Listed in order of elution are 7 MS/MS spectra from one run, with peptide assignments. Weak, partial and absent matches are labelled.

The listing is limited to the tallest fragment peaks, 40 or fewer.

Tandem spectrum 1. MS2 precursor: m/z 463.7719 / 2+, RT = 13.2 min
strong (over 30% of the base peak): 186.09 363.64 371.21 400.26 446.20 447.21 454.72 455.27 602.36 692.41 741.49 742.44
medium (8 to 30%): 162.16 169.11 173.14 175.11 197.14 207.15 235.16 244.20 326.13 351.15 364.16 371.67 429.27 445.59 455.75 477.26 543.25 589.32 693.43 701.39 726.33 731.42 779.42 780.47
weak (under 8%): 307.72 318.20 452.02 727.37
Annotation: none
Hits: no peptide assigned

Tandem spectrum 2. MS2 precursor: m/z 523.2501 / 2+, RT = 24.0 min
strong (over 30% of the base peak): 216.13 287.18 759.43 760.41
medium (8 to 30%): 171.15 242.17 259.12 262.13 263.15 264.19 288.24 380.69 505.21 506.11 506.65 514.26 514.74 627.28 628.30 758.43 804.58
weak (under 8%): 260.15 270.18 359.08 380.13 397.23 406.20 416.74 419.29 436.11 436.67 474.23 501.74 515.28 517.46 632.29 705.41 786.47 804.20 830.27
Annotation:
m/z 216.13: b3
m/z 259.12: a4
m/z 287.18: b4
m/z 380.13: y7(2+)
m/z 419.29: y4-NH3
m/z 436.11: y4
m/z 514.26: precursor-H2O(2+)
m/z 759.43: y7
m/z 760.41: y7 isotope
m/z 830.27: y8
Hits:
1. SGAAPPEASMK	tentative, 60%

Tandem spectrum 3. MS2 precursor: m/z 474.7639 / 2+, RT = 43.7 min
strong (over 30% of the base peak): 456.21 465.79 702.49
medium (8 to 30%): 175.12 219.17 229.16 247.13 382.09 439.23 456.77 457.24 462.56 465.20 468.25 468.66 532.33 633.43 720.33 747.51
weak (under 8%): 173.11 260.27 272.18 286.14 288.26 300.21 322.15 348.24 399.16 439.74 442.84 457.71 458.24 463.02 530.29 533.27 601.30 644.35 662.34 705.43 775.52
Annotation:
m/z 175.12: y1
m/z 219.17: a2
m/z 229.16: b2-H2O
m/z 247.13: b2
m/z 288.26: y2
m/z 348.24: b3
m/z 465.79: precursor-H2O(2+)
m/z 530.29: y4
m/z 601.30: y5
m/z 633.43: a6
m/z 644.35: b6-NH3
m/z 702.49: y6
Hits:
1. FVTANQLR	good, 90%

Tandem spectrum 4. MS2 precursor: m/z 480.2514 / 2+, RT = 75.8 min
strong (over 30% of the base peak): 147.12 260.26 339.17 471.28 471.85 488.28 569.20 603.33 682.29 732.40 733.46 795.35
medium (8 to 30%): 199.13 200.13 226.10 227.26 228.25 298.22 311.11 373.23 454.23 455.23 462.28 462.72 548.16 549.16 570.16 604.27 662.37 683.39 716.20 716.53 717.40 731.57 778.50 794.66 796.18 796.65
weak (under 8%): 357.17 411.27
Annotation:
m/z 147.12: y1
m/z 226.10: b2-H2O
m/z 227.26: b2-NH3
m/z 260.26: y2
m/z 339.17: b3-H2O
m/z 357.17: b3
m/z 373.23: y3
m/z 454.23: b4-H2O
m/z 471.28: precursor-H2O(2+)
m/z 488.28: y4
m/z 569.20: b5-H2O
m/z 603.33: y5
m/z 604.27: y5 isotope
m/z 682.29: b6-H2O
m/z 683.39: b6-H2O isotope
m/z 716.53: y6
m/z 795.35: b7-H2O
m/z 796.18: b7-H2O isotope
Hits:
1. ENLDDLIK	good, 95%

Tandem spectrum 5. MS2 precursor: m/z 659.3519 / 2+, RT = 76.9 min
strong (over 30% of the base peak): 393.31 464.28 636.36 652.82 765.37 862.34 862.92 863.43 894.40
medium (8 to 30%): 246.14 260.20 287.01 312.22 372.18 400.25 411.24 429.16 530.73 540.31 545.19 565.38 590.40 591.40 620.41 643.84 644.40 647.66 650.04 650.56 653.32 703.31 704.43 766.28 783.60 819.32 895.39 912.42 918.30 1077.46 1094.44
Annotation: none
Hits: unknown

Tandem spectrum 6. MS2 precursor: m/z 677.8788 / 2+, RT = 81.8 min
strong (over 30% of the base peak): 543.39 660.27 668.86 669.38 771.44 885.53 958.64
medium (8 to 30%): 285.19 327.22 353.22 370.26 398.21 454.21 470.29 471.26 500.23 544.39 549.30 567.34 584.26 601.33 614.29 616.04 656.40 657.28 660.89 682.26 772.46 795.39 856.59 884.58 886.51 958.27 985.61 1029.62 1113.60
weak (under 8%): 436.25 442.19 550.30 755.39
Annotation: none
Hits: no confident match

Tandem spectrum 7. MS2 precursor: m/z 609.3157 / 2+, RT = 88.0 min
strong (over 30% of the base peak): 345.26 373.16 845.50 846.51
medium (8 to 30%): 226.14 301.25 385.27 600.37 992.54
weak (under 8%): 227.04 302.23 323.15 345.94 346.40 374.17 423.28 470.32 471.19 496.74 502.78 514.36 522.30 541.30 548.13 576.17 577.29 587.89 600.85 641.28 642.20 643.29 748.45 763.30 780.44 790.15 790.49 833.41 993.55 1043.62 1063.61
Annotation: none
Hits: unassigned

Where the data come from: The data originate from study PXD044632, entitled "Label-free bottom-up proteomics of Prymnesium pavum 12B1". Species sampled: Prymnesium parvum. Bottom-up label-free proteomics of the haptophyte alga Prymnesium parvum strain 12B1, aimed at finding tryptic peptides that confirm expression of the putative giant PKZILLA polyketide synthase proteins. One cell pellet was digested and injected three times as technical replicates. Sample details: strain: 12B1; material: lyophilized cell pellet; extract: tryptic peptides (urea/SDS lysate). The peptides come from proteins digested with trypsin. The measurements used Orbitrap Fusion as the mass spectrometer and CID for fragmentation. Fragment masses are of low resolution, good to about 0.5 m/z.